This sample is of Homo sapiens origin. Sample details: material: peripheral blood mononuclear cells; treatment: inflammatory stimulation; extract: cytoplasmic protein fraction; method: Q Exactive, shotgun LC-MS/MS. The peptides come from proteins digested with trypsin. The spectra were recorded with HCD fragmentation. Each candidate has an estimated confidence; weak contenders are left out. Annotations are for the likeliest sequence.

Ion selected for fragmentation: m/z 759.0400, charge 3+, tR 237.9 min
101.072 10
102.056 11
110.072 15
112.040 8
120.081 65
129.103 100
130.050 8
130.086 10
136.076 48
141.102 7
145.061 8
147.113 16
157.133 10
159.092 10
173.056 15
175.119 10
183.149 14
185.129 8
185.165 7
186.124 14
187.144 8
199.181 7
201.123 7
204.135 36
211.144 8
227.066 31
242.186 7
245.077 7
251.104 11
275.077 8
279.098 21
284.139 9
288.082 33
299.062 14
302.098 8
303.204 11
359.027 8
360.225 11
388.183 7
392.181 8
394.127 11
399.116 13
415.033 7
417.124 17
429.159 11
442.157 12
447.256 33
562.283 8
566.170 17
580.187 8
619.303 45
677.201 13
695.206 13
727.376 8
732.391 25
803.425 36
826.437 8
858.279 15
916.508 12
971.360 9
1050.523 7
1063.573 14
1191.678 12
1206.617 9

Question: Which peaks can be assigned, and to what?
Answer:
147.113	y1
204.135	y2
303.204	y3
360.225	y4
447.256	y5
562.283	y6
619.303	y7
732.391	y8
803.425	y9
916.508	y10
1063.573	y11
1191.678	y12
130.050	b1
245.077	b2
302.098	b3
417.124	b4
580.187	b5
858.279	b7
971.360	b8
129.103	y1-H2O
130.086	y1-NH3
186.124	y2-H2O
227.066	b2-H2O
399.116	b4-H2O
677.201	b6-H2O
102.056	a1
145.061	int SG
157.133	int LA-CO
173.056	int DG
185.129	int LA
242.186	int IK
251.104	int DY-CO
279.098	int DY
288.082	int DGD
392.181	int DYL
394.127	int DYD
442.157	int YDY
120.081	imm(F)
136.076	imm(Y)

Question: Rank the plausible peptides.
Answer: [+42.0106]-SDGDYDYLIKFLALGDSGVGK (high)

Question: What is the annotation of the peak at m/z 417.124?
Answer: m/z 417.124 corresponds to b4, i.e. the first 4 residues (SDGD), charge 1+.